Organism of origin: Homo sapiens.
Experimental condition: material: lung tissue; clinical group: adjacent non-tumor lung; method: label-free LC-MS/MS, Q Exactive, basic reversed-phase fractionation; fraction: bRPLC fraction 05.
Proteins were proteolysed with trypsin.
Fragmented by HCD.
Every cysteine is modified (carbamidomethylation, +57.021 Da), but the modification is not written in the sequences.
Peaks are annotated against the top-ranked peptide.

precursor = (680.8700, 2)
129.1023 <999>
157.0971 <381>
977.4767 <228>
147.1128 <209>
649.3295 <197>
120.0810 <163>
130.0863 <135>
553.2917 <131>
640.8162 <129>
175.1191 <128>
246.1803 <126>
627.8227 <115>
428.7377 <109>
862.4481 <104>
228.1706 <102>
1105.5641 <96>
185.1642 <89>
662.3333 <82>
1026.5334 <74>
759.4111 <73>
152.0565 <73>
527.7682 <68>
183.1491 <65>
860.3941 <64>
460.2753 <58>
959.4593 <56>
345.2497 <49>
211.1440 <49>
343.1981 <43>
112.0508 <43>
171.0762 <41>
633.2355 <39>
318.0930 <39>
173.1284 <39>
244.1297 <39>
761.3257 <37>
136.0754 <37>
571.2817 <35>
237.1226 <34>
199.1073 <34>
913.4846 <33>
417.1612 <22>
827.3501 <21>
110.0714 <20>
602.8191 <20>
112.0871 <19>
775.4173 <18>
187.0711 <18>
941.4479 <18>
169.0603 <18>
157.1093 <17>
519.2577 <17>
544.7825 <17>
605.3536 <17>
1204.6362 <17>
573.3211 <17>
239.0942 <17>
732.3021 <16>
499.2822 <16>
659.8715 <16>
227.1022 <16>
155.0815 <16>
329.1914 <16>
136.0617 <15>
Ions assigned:
- 129.1023: a1
- 157.0971: b1
- 977.4767: y9
- 147.1128: y1
- 130.0863: y1-17
- 553.2917: y10^2
- 246.1803: y2
- 862.4481: y8
- 228.1706: a2
- 1105.5641: y10
- 662.3333: y6
- 460.2753: y4
- 959.4593: y9-18
- 345.2497: y3
- 343.1981: internal VKD
- 318.0930: internal SDD
- 244.1297: internal KD
- 417.1612: internal SDDV
- 602.8191: y11^2
- 775.4173: y7
- 544.7825: y10-17^2
- 1204.6362: y11
- 499.2822: b4
Best candidate: (carb)-IVKDSLSDDVVK (confidence 99%)
PTMs: carbamylation on the N-terminus | Formula: C58H101N15O22 | Theoretical neutral mass: 1359.7246 Da | Matched intensity: 59% | Protein's organism: Homo sapiens | Stretches of unproven order: S7-D8